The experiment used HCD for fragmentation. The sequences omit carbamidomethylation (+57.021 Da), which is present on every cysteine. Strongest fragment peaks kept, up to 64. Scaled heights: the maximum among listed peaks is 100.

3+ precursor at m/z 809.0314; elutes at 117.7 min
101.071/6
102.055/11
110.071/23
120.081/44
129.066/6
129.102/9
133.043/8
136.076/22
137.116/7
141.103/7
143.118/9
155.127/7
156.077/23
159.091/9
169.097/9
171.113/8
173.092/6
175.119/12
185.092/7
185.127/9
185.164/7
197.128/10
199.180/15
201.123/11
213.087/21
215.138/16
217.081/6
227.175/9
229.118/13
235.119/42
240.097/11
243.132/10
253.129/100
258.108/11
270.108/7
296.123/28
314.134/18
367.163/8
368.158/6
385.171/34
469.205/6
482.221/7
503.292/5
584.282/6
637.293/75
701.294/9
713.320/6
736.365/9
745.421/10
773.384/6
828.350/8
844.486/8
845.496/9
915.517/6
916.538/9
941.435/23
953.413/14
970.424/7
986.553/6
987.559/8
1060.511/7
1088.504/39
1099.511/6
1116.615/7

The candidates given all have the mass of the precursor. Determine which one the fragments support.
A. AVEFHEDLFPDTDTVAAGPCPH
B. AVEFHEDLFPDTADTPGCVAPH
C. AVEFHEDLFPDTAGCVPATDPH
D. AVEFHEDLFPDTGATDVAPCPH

Answer: C

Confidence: 99%
Ion assignments: 253.129 (y2), 637.293 (y6), 120.081 (immonium F), 235.119 (y2-H2O), 1088.504 (b9), 385.171 (internal PDTA), 296.123 (internal PDT-H2O), 156.077 (y1), 941.435 (b8), 110.071 (immonium H), 213.087 (internal PD), 314.134 (internal PDT), 953.413 (y9), 229.118 (internal VE), 201.123 (internal VE-CO), 102.055 (immonium E), 197.128 (internal VP), 736.365 (y7), 169.097 (internal PA), 143.118 (a2), 828.350 (b7), 171.113 (b2), 133.043 (immonium C(cam)), 1060.511 (a9), 185.092 (internal PD-CO), 141.103 (internal PA-CO), 482.221 (internal PATDP), 713.320 (b6), 173.092 (internal TA), 469.205 (y4), 129.066 (internal AG), 584.282 (b5), 101.071 (internal AG-CO), 217.081 (internal DT), 368.158 (y3)